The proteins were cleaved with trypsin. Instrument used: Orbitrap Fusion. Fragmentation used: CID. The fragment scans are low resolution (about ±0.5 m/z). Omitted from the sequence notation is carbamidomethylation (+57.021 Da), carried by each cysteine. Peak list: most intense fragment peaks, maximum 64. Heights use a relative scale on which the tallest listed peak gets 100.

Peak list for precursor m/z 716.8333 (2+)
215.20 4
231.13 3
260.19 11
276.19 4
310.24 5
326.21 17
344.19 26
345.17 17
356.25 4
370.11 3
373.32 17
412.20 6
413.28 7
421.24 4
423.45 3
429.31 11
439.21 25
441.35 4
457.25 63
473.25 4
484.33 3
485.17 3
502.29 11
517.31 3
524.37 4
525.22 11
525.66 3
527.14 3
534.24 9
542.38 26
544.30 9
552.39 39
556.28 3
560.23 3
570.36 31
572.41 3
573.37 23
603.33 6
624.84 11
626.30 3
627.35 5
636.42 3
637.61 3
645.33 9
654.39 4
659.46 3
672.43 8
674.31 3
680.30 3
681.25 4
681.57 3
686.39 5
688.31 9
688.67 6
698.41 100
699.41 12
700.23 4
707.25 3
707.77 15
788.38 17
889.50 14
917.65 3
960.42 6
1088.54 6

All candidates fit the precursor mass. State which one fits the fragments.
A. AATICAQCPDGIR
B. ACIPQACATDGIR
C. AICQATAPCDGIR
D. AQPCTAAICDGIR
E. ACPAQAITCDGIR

C, which is AICQATAPCDGIR. Matched b and y ions per candidate: 6 for A, 5 for B, 10 for C, 5 for D and 5 for E.

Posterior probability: 0.99
Interpreted peaks: 698.41 is b7-18, 788.38 is y7, 345.17 is b3 or y3, 707.77 is precursor-18^2, 889.50 is y8, 699.41 is b7-18 isotope, 624.84 is y11^2, 645.33 is b6, 544.30 is b5, 688.31 is a7, 960.42 is y9, 603.33 is y5-17, 627.35 is b6-18, 473.25 is b4, 527.14 is b5-17